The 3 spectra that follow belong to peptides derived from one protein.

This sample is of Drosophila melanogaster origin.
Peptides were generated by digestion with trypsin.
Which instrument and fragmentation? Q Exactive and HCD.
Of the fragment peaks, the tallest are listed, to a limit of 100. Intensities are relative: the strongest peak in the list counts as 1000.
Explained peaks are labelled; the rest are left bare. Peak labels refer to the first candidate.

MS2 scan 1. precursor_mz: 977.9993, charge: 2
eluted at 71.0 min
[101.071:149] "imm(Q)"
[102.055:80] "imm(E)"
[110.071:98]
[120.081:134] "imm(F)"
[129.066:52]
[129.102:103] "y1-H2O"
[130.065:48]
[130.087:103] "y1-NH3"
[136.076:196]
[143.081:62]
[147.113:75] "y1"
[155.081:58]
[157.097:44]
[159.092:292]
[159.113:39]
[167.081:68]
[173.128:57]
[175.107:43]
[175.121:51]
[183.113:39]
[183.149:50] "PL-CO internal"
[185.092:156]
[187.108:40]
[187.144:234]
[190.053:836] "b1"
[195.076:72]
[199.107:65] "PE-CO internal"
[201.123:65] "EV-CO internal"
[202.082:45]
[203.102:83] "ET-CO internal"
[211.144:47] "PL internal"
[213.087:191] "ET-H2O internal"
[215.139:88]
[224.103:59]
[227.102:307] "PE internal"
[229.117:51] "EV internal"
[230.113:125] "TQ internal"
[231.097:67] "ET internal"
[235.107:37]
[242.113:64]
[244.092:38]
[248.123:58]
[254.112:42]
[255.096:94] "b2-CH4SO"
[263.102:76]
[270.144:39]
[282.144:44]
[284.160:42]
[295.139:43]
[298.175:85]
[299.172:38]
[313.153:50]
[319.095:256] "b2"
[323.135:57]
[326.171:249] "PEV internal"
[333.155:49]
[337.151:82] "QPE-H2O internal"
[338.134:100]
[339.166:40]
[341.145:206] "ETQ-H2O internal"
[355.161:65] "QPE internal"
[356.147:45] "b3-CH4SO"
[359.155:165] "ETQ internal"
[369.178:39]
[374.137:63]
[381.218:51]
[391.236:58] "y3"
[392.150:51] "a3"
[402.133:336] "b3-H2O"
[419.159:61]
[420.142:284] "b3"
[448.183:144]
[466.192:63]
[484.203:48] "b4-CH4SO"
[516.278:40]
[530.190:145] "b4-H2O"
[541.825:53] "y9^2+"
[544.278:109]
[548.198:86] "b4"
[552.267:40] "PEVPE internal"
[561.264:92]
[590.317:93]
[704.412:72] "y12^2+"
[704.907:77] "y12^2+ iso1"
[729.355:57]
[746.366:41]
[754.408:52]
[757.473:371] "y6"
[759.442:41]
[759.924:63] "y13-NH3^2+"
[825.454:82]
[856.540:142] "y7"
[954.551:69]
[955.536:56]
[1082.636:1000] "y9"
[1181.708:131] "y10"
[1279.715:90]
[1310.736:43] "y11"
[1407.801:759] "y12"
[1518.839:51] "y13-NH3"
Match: [+42.0106]-M[+15.9949]ETQPEVPEVPLRPFK (confidence 0.99)

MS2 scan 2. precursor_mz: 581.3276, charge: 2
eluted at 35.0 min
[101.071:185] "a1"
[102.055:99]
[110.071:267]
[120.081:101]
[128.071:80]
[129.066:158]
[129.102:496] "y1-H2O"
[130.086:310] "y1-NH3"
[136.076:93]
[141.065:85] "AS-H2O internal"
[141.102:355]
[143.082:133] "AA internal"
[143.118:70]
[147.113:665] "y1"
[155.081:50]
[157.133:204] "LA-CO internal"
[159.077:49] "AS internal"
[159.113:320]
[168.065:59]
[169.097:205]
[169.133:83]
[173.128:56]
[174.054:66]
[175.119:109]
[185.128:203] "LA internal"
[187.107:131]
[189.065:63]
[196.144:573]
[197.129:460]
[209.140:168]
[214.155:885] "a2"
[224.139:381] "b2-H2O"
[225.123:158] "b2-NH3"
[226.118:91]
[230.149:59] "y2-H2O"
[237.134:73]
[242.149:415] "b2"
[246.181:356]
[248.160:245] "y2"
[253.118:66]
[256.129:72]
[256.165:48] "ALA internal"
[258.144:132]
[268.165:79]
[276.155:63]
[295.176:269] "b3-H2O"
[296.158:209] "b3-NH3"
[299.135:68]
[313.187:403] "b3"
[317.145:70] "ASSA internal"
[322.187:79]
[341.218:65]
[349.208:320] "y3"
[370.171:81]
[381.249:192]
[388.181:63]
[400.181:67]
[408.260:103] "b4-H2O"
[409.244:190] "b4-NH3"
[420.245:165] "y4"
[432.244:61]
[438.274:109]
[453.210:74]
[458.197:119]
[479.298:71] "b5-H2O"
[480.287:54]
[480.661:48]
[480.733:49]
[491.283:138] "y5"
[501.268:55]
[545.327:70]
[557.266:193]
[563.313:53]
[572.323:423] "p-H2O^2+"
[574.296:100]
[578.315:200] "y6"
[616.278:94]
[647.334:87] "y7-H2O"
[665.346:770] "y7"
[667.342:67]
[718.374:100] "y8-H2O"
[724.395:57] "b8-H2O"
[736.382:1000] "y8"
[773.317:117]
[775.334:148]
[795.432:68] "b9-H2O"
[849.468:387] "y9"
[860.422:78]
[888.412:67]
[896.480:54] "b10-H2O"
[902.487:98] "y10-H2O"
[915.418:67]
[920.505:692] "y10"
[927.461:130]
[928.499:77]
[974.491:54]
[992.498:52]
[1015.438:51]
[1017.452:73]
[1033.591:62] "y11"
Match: QLALASSAATTK (confidence 0.99)

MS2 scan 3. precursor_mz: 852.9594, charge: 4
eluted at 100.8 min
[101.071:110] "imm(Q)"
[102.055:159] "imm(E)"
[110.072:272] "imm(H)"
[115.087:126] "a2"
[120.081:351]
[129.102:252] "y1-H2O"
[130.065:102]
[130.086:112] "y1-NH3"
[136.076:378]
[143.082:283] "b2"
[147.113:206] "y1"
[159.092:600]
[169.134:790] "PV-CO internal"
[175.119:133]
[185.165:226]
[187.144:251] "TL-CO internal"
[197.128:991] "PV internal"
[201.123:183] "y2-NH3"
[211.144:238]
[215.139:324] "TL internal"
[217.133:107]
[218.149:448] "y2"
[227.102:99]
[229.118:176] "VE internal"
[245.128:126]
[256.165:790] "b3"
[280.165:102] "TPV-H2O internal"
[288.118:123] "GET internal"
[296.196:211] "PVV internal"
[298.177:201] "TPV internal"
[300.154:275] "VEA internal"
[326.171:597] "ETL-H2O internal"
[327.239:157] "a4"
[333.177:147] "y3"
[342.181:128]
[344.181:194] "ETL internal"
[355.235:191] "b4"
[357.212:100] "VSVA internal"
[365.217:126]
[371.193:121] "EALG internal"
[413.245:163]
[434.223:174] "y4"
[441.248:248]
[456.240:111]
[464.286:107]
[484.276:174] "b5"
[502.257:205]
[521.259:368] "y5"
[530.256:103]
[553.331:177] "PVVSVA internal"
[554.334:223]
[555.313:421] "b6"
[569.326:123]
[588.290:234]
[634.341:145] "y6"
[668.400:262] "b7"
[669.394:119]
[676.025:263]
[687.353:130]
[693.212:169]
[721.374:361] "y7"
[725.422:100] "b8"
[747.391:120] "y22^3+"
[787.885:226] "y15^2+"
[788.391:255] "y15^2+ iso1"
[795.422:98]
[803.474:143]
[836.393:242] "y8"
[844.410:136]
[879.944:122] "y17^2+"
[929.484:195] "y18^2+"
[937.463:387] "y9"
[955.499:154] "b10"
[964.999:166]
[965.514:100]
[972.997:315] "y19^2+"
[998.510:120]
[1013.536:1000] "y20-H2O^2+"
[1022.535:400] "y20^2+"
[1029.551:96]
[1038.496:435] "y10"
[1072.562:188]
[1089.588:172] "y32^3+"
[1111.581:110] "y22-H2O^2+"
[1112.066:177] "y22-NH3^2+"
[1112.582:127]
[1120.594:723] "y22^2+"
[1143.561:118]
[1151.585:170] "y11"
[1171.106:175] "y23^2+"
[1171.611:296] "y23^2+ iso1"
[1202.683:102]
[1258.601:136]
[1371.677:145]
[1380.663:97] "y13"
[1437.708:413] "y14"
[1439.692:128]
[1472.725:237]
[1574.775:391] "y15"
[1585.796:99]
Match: AALVEALGETLTPVVSVAIHGTQITTDSLSTDAK (confidence 0.99)

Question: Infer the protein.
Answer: Transcription initiation factor TFIID subunit 2 (Taf2, Q24325).

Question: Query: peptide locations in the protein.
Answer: METQPEVPEVPLRPFK (1-16), QLALASSAATTK (479-490), AALVEALGETLTPVVSVAIHGTQITTDSLSTDAK (799-832).

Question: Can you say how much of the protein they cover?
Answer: 62 of 1221 amino acid residues (5%).